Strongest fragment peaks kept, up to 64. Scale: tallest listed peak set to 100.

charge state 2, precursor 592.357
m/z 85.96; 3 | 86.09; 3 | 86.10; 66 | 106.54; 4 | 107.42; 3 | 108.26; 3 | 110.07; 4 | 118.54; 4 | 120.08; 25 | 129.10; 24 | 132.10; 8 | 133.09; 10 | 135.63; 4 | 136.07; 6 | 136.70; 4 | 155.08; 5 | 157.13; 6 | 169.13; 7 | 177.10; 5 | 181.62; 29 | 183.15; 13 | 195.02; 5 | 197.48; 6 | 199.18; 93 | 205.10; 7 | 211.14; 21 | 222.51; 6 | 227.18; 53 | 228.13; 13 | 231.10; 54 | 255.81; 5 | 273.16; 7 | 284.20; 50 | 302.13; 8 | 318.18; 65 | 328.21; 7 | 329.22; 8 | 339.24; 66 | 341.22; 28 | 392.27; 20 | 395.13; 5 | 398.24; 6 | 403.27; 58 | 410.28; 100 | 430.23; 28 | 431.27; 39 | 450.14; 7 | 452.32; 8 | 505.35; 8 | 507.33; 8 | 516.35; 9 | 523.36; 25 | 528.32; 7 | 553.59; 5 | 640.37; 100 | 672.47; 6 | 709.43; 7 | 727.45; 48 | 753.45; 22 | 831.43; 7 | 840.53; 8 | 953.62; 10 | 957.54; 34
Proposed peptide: ILGFIPIKAPD, probability 0.99
PTMs: none
Molecular formula: C58H94N12O14
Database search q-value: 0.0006
Measured neutral mass: 1182.699 Da
Cleavage: one end was not made by the enzyme
Stretches of unproven order: P6-I7, P10-D11
Annotated peaks:
m/z 85.96; 3 (none) | 86.09; 3 (none) | 86.10; 66 (L/I immonium) | 106.54; 4 (none) | 107.42; 3 (none) | 108.26; 3 (none) | 110.07; 4 (none) | 118.54; 4 (none) | 120.08; 25 (F immonium) | 129.10; 24 (none) | 132.10; 8 (none) | 133.09; 10 (none) | 135.63; 4 (none) | 136.07; 6 (none) | 136.70; 4 (none) | 155.08; 5 (none) | 157.13; 6 (none) | 169.13; 7 (none) | 177.10; 5 (GF-CO internal) | 181.62; 29 (none) | 183.15; 13 (IP-CO internal) | 195.02; 5 (none) | 197.48; 6 (none) | 199.18; 93 (a(2)+) | 205.10; 7 (GF internal) | 211.14; 21 (IP internal) | 222.51; 6 (none) | 227.18; 53 (b(2)+) | 228.13; 13 (none) | 231.10; 54 (y(2)+) | 255.81; 5 (none) | 273.16; 7 (none) | 284.20; 50 (b(3)+) | 302.13; 8 (y(3)+) | 318.18; 65 (LGF internal) | 328.21; 7 (none) | 329.22; 8 (none) | 339.24; 66 (PIK internal) | 341.22; 28 (none) | 392.27; 20 (none) | 395.13; 5 (none) | 398.24; 6 (none) | 403.27; 58 (a(4)+) | 410.28; 100 (PIKA internal) | 430.23; 28 (y(4)+) | 431.27; 39 (b(4)+) | 450.14; 7 (none) | 452.32; 8 (IPIK internal) | 505.35; 8 (none) | 507.33; 8 (PIKAP internal) | 516.35; 9 (none) | 523.36; 25 (none) | 528.32; 7 (none) | 553.59; 5 (none) | 640.37; 100 (y(6)+) | 672.47; 6 (none) | 709.43; 7 (none) | 727.45; 48 (none) | 753.45; 22 (y(7)+) | 831.43; 7 (none) | 840.53; 8 (none) | 953.62; 10 (b(9)+) | 957.54; 34 (y(9)+)

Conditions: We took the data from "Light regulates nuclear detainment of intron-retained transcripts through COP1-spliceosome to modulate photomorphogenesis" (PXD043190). Source species: Arabidopsis thaliana. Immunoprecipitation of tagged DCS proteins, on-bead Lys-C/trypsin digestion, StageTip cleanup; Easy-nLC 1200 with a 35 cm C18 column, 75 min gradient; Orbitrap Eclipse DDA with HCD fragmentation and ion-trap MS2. Sample conditions: genotype: DCS1 overexpression (YFP tag); treatment: immunoprecipitation bait DCS1 (YFP tag). The digestion used trypsin. The data were collected using HCD fragmentation.